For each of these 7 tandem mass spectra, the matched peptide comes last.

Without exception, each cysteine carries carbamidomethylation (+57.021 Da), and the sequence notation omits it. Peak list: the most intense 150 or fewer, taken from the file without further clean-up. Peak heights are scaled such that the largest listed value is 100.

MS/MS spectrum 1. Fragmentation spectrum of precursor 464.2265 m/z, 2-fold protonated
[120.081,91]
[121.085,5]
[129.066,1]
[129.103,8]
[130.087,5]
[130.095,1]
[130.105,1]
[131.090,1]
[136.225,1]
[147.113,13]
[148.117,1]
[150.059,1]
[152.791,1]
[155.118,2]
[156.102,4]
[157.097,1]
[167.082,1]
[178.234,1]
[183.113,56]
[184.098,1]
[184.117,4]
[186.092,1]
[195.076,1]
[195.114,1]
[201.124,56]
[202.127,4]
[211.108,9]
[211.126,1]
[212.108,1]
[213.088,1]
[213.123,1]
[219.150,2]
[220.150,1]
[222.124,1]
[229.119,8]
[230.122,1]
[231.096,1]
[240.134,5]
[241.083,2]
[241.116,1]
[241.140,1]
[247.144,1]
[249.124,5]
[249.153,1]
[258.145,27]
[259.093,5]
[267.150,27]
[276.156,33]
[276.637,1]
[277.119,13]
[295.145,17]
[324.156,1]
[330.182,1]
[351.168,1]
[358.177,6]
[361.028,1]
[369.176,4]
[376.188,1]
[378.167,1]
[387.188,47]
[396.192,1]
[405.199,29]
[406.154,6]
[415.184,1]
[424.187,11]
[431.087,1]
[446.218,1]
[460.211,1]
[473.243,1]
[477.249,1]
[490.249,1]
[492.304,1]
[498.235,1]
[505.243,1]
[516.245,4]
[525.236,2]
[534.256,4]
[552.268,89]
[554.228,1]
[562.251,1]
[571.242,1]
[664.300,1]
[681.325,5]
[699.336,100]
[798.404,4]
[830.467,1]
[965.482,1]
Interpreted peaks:
- y1+, 147.11
- y2+, 276.16
- y3+, 405.20
- y4+, 552.27
- y4++, 276.64
- y5+, 699.34
- y6+, 798.40
- b2+, 229.12
- b3+, 376.19
- y1-H2O+, 129.10
- y1-NH3+, 130.09
- y2-H2O+, 258.15
- y3-H2O+, 387.19
- y4-H2O+, 534.26
- y5-H2O+, 681.33
- b2-H2O+, 211.11
- b3-H2O+, 358.18
- b4-H2O+, 505.24
- a2+, 201.12
- VF-CO internal, 219.15
- EE-CO internal, 231.10
- EE-H2O internal, 241.08
- VF internal, 247.14
- FE-CO internal, 249.12
- EE internal, 259.09
- FF-CO internal, 267.15
- FE internal, 277.12
- FF internal, 295.15
- FFE internal, 424.19
- imm(F), 120.08
- imm(F) 13C, 121.09
- y1-H2O+ 13C, 130.11
- y1-NH3+ 13C, 131.09
- y1+ 13C, 148.12
- a2+ 13C, 202.13
- b2+ 13C, 230.12
Suggested sequence: EVFFEEK
Match confidence: 99%
Mods: none
Cleavages seen: 6 of 6
Neutral mass: 926.438 Da

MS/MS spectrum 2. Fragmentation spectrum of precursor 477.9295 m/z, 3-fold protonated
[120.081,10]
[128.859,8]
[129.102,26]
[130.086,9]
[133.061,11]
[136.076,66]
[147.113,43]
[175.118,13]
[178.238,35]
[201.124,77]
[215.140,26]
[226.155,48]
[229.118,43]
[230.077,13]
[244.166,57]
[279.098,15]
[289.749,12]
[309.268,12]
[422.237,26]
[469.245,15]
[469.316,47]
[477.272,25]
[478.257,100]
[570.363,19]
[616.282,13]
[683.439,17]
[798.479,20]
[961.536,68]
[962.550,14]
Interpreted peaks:
- y1+, 147.11
- y2+, 244.17
- y4+, 469.32
- y5+, 570.36
- y6+, 683.44
- y7+, 798.48
- y8+, 961.54
- b2+, 229.12
- y1-H2O+, 129.10
- y1-NH3+, 130.09
- y2-H2O+, 226.16
- a2+, 201.12
- LT internal, 215.14
- YD internal, 279.10
- imm(Y), 136.08
Suggested sequence: VEEIYDLTPKPK
Match confidence: 99%
Mods: none
Cleavages seen: 8 of 11
Neutral mass: 1430.767 Da

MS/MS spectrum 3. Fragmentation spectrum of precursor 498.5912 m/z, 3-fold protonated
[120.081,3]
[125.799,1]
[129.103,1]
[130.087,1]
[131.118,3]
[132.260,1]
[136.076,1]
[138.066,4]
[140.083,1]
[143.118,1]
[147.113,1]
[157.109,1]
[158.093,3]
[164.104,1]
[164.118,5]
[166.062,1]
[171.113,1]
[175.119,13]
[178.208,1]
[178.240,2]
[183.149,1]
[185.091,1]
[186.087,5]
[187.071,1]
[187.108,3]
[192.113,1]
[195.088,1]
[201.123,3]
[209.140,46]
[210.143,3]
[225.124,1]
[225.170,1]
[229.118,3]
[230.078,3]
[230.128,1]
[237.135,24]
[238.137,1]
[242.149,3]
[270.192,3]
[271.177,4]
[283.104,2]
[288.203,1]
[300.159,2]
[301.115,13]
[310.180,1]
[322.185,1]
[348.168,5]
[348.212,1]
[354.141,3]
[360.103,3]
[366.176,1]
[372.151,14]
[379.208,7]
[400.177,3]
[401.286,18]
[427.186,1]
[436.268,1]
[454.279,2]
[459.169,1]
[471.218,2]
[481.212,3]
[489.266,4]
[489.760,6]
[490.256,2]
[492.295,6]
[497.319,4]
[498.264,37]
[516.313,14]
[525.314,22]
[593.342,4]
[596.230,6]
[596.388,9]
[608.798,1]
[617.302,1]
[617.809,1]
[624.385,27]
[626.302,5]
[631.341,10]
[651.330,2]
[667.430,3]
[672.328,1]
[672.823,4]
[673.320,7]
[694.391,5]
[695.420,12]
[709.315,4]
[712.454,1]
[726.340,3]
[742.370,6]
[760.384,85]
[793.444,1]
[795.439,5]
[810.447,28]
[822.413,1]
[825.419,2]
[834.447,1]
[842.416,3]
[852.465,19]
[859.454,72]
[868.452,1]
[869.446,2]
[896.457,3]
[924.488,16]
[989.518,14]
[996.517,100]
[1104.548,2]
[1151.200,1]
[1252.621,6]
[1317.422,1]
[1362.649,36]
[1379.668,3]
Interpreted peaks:
- y1+, 175.12
- y2+, 322.19
- y3+, 379.21
- y4+, 492.30
- y5+, 593.34
- y6+, 694.39
- y7+, 795.44
- y8+, 852.47
- y9+, 989.52
- y10+, 1104.55
- y11++, 626.30
- y12+, 1379.67
- b2+, 242.15
- y1-H2O+, 157.11
- y1-NH3+, 158.09
- y8-H2O+, 834.45
- y11-H2O++, 617.30
- y11-NH3++, 617.81
- y12-NH3+, 1362.65
- b2-NH3+, 225.12
- imm(F), 120.08
Suggested sequence: IQFDHGTTTLGFR selected as M+1
Match confidence: 99%
Mods: none
Cleavages seen: 12 of 12
Neutral mass: 1492.752 Da (M+1 peak)

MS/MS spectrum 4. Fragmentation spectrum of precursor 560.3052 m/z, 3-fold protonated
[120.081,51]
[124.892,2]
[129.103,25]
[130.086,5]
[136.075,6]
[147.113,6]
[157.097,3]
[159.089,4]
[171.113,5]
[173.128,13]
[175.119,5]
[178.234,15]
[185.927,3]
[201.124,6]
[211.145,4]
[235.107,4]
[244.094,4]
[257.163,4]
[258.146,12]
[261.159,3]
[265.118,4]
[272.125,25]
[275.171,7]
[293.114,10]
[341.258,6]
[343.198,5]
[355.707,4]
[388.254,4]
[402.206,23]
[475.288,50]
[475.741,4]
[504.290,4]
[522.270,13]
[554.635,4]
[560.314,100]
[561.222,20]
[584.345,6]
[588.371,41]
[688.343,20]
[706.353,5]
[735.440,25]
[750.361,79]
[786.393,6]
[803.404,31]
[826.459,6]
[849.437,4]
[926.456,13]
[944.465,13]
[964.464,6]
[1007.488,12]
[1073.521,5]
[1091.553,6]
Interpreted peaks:
- y1+, 147.11
- y2+, 275.17
- y3+, 388.25
- y4+, 475.29
- y5+, 588.37
- y6+, 735.44
- b3+, 341.26
- b5+, 584.35
- b7+, 786.39
- b9+, 944.47
- y1-H2O+, 129.10
- y1-NH3+, 130.09
- y2-H2O+, 257.16
- y2-NH3+, 258.15
- b9-H2O+, 926.46
- b10-H2O+, 1073.52
- precursor-NH3+++, 554.64
- LS-CO internal, 173.13
- LS internal, 201.12
- NE internal, 244.09
- FL internal, 261.16
- imm(F), 120.08
Suggested sequence: KLVNESN[Deamidated]GTFLSLQK
Match confidence: 95%
Mods: deamidation on N7
Cleavages seen: 9 of 14
Neutral mass: 1677.894 Da

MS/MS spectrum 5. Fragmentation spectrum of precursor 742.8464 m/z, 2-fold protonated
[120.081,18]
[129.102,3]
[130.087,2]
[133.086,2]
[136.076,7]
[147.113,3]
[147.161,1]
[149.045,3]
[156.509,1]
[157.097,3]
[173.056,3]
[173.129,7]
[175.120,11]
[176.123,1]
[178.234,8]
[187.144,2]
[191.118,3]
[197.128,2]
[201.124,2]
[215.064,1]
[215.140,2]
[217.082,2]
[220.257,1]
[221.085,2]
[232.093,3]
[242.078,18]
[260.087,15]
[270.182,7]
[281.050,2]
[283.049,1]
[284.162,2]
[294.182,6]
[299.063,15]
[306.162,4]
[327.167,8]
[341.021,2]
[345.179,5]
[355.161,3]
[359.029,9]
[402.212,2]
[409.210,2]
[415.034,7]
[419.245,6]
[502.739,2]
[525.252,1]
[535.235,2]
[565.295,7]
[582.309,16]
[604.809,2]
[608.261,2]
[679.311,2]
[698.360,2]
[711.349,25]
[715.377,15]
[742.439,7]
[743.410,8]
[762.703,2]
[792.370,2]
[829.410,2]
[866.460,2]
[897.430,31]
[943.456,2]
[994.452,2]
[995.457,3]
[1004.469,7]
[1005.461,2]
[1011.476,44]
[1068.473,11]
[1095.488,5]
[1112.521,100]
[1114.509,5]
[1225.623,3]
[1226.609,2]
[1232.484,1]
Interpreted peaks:
- y1+, 175.12
- y2+, 306.16
- y3+, 419.25
- y4+, 582.31
- y5+, 711.35
- y6+, 897.43
- y7+, 1011.48
- y8+, 1112.52
- b2+, 173.06
- b3+, 260.09
- y7-NH3+, 994.45
- y8-NH3+, 1095.49
- b3-H2O+, 242.08
- b4-H2O+, 355.16
- a3+, 232.09
- SI-CO internal, 173.13
- IT-CO internal, 187.14
- IT-H2O internal, 197.13
- SI internal, 201.12
- IT internal, 215.14
- imm(Y), 136.08
- y1+ 13C, 176.12
- y7-NH3+ 13C, 995.46
Suggested sequence: N[Deamidated]GSITNWEYLMR
Match confidence: 90%
Mods: deamidation on N1
Cleavages seen: 10 of 11
Neutral mass: 1483.678 Da

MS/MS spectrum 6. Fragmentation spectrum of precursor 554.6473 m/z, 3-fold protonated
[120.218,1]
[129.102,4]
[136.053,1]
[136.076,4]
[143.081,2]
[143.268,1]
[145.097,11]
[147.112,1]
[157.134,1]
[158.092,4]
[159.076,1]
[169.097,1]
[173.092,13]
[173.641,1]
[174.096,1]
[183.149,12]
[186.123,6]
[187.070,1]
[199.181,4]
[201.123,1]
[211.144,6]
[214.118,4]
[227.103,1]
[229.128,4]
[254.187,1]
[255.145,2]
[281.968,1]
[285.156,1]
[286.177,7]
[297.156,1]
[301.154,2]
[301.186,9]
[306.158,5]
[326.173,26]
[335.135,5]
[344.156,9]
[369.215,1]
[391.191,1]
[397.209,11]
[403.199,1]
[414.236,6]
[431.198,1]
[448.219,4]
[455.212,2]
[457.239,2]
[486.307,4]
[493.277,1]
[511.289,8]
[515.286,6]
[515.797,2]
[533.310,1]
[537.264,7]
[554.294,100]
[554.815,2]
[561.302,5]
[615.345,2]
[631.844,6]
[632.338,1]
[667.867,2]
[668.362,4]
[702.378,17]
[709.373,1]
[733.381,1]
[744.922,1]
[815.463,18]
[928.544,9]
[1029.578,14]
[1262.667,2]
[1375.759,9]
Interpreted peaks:
- y1+, 147.11
- y3+, 301.19
- y5+, 486.31
- y6+, 615.35
- y7+, 702.38
- y8+, 815.46
- y9+, 928.54
- y12+, 1262.67
- y12++, 631.84
- y13+, 1375.76
- y14++, 744.92
- b2+, 173.09
- b3+, 286.18
- b7+, 733.38
- y1-H2O+, 129.10
- y2-H2O+, 186.12
- a2+, 145.10
- EG-CO internal, 159.08
- EG internal, 187.07
- LS internal, 201.12
- LGN internal, 285.16
- GNY internal, 335.14
- LGNY internal, 448.22
- imm(Y), 136.08
- b2+ 13C, 174.10
Suggested sequence: TALLGNYLLSEGKPGK selected as M+1
Match confidence: 99%
Mods: none
Cleavages seen: 10 of 15
Neutral mass: 1660.920 Da (M+1 peak)

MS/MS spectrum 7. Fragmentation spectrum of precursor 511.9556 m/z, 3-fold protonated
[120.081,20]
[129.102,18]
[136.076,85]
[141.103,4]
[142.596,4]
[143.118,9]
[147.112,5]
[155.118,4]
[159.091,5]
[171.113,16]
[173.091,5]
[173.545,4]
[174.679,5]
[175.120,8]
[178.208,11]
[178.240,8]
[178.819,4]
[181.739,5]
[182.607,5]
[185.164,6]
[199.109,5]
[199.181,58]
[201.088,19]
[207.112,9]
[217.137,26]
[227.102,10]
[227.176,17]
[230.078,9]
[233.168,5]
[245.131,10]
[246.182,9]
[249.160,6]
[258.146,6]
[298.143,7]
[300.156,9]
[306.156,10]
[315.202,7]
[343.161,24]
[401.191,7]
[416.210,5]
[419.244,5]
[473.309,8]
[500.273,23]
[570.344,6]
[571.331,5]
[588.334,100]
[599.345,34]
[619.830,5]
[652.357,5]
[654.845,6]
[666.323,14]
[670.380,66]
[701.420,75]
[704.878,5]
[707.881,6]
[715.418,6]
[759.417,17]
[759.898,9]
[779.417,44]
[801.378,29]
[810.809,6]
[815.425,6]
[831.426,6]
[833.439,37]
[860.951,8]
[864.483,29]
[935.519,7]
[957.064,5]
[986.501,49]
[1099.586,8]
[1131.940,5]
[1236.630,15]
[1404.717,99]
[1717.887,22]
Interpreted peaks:
- y1+, 147.11
- y2+, 246.18
- y4+, 473.31
- y5+, 588.33
- y6+, 701.42
- y7+, 864.48
- y8+, 935.52
- b2+, 258.15
- b4+, 500.27
- b5+, 599.35
- b6+, 670.38
- b7+, 833.44
- y1-H2O+, 129.10
- b7-H2O+, 815.43
- LN[Deamidated]N internal, 343.16
- imm(Y), 136.08
Suggested sequence: KEELVAYLN[Deamidated]NIVK
Match confidence: 90%
Lower-ranked matches: KEELVAYLNN[Deamidated]IVK, 5%
Too few site-determining ions to place the modification firmly.
Mods: deamidation on N9
Cleavages seen: 9 of 12
Neutral mass: 1532.845 Da

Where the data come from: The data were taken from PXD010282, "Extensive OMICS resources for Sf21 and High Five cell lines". The study's record names Spodoptera frugiperda and Trichoplusia ni. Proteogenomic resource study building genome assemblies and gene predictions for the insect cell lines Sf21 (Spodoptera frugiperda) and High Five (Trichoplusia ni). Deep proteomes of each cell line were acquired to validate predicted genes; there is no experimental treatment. Cleaved with trypsin. The software merged each recognised isotope cluster into one peak at charge 1.